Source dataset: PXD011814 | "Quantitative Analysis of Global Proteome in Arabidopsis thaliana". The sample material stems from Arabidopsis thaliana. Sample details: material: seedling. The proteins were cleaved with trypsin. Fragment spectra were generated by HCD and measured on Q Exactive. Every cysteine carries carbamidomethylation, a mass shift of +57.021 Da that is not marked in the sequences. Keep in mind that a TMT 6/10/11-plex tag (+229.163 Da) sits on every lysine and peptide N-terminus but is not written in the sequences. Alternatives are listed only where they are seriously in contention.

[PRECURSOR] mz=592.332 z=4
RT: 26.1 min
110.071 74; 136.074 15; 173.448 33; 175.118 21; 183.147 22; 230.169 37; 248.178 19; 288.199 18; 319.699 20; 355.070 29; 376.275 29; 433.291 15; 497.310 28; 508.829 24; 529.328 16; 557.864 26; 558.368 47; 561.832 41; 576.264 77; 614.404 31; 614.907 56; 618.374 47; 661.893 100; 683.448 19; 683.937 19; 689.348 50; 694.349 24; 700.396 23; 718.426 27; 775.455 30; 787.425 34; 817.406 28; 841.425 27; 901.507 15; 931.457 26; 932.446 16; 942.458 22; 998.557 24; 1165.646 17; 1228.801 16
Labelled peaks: 376.28 (y1), 497.31 (y4(2+)), 561.83 (y5(2+)), 618.37 (y6(2+)), 661.89 (y7(2+)), 718.43 (y8(2+)), 775.46 (y9(2+)), 576.26 (b3), 689.35 (b4), 817.41 (b5), 931.46 (b6), 230.17 (intact tag)
Putative peptide: GCELQNLSLEEMKK
ID confidence: 99%
Modified residues: only the fixed ones
Monoisotopic mass: 2365.2954 Da
Bond coverage: 9 of 13
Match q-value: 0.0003
Precursor neutral mass: 2365.299 Da
Residues whose order the peaks leave open: G1-E3, E11-K13